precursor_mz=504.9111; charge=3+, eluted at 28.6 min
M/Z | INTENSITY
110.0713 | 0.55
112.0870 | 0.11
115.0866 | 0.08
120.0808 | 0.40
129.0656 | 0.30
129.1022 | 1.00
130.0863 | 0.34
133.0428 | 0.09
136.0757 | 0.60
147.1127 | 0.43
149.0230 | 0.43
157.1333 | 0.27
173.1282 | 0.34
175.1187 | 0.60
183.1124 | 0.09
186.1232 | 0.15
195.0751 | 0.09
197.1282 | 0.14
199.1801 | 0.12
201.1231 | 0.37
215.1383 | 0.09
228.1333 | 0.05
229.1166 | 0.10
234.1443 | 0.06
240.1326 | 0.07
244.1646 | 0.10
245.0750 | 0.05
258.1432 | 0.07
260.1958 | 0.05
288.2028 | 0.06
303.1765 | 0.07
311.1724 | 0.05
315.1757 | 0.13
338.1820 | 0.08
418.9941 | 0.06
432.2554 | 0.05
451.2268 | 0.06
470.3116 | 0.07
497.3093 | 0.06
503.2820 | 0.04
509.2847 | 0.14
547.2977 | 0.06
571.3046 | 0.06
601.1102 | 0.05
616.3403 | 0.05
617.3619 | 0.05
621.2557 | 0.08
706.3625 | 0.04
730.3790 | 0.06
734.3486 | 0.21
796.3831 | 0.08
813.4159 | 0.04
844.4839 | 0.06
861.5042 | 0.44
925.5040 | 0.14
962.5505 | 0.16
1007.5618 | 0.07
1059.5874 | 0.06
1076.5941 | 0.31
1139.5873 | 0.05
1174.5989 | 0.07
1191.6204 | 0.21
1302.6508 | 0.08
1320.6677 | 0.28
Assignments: 175.1187 y1 +R, 925.5040 y8, 129.0656 b2 +GA, 315.1757 y3-CH4SO, 509.2847 y5-CH4SO, 861.5042 y8-CH4SO, 962.5505 y9-CH4SO, 1076.5941 y10-CH4SO, 1191.6204 y11-CH4SO, 1320.6677 y12-CH4SO, 112.0870 imm R-NH3
What it could be: {"GAEDNTPVRPPGM(ox)R": "60%", "other": "40%"}
Precursor neutral mass: 1511.711 Da

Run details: The sample was prepared from Schistosoma mansoni. The sample: material: male posterior third (back end); time: adult, 45 days after mouse infection; sex: male. The digesting enzyme was trypsin.